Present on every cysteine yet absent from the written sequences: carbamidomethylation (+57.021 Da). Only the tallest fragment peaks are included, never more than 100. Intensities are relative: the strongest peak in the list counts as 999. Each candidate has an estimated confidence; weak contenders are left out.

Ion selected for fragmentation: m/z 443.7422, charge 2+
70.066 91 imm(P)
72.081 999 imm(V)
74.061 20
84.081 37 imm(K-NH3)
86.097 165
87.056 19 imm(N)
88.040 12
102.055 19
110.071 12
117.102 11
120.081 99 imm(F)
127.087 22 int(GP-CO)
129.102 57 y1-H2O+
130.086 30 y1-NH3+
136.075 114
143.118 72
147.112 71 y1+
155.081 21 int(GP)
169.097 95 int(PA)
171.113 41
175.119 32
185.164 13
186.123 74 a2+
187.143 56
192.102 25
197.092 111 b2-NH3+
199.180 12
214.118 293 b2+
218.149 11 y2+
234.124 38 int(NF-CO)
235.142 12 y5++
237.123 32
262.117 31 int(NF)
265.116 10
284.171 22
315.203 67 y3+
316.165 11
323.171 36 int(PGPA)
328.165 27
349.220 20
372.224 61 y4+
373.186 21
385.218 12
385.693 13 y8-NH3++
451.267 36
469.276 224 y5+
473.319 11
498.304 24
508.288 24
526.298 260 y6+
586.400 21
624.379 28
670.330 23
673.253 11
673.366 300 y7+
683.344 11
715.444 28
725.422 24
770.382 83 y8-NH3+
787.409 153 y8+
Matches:
1. VNFGPGPAK (very strong)
Matched intensity: 77%; Bond coverage: 8 of 8; Species: Homo sapiens; Residues the ladder does not order: none

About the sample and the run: Organism: Homo sapiens. Conditions of this sample: run type: fraction series; strain: Hep3B; material: cells; health: hepatocellular carcinoma; method: Q Exactive, data-dependent LC-MS/MS; fraction: fraction 4. Dissociation method: HCD.